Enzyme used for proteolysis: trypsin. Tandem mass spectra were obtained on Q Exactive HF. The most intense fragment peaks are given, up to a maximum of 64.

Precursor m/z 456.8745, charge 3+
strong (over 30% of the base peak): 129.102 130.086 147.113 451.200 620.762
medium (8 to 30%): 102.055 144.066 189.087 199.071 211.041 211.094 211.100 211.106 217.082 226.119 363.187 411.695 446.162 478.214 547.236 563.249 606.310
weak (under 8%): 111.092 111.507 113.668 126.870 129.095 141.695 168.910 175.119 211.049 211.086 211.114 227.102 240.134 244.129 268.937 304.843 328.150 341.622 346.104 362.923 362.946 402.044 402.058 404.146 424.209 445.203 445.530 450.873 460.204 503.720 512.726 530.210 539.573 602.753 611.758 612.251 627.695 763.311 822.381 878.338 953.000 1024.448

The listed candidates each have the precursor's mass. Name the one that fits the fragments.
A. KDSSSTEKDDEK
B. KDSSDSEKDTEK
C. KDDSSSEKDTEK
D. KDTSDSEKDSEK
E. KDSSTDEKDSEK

D: KDTSDSEKDSEK.

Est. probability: 0.99
Matched peaks:
mz,ion
147.11,y1
363.19,y3
478.21,y4
606.31,y5
822.38,y7
411.70,y7(2+)
1024.45,y9
512.73,y9(2+)
563.25,y10(2+)
620.76,y11(2+)
244.13,b2
547.24,b5
763.31,b7
503.72,b9(2+)
611.76,b11(2+)
129.10,y1-H2O
130.09,y1-NH3
460.20,y4-H2O
612.25,y11-NH3(2+)
226.12,b2-H2O
227.10,b2-NH3
328.15,b3-NH3
530.21,b5-NH3
602.75,b11-H2O(2+)
450.87,parent-H2O(3+)
451.20,parent-NH3(3+)
189.09,internal-TS
199.07,internal-DT-H2O
217.08,internal-DT
102.06,imm E